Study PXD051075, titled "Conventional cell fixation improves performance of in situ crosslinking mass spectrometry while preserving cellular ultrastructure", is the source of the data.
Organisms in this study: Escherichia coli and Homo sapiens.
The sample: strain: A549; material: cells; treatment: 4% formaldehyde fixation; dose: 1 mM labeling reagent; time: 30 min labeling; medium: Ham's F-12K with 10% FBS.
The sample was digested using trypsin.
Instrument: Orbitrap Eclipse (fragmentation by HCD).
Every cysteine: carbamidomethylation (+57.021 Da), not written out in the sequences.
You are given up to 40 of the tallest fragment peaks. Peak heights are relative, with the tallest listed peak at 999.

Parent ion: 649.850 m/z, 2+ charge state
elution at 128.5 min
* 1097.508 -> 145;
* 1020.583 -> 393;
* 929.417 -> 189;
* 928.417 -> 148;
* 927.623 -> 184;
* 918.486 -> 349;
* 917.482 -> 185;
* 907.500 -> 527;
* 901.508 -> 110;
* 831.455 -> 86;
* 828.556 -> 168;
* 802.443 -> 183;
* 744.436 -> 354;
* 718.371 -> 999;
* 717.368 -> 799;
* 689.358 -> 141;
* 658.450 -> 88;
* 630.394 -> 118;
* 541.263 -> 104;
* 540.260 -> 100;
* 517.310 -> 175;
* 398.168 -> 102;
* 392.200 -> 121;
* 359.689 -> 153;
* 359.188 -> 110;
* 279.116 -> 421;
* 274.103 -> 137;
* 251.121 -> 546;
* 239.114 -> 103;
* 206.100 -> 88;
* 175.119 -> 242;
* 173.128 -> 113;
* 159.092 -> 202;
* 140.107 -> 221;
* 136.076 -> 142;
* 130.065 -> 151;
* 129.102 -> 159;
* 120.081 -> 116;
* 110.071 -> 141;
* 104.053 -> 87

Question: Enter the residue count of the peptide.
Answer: Number of residues: 10.

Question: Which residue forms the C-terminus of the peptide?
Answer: Arginine, written R.

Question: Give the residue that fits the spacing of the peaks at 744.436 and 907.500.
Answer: Gap: 163.064 | Match: tyrosine (Y) | Residue mass: 163.063

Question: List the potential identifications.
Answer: MFLYNLTLQR
Match confidence: almost certain
Competing matches: none

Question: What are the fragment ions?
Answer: 251.121 a2; 907.500 y7; 279.116 b2; 1020.583 y8; 744.436 y6; 175.119 y1; 517.310 y4; 136.076 Imm-Y; 392.200 b3; 630.394 y5; 120.081 Imm-F; 104.053 Imm-M

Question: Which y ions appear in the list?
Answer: y1, y4, y5, y6, y7 and y8.